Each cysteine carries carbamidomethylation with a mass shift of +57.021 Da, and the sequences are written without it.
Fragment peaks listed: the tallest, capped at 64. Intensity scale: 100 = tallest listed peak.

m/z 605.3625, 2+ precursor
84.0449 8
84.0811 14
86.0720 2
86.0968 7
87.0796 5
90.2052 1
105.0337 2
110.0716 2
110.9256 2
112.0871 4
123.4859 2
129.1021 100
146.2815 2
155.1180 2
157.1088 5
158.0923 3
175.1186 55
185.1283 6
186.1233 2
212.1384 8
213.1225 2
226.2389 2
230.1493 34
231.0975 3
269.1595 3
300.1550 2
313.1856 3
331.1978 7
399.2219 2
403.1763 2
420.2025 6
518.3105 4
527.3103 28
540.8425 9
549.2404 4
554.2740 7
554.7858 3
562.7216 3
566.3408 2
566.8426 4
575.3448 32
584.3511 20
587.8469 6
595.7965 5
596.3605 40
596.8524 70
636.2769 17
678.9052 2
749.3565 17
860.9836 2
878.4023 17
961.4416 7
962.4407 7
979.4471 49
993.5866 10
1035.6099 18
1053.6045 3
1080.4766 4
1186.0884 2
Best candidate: no reliable match
Neutral mass: 1208.710 Da
Seems to contain ions of: TKTEISEMNR, 2+, precursor 604.80. Ions: 175.1186 [y1], 230.1493 [b2], 331.1978 [b3], 420.2025 [y3], 636.2769 [y5], 749.3565 [y6], 878.4023 [y7], 979.4471 [y8]

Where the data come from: The study covers Homo sapiens and Mus musculus. Peptides were generated by digestion with trypsin. Acquired on Q Exactive.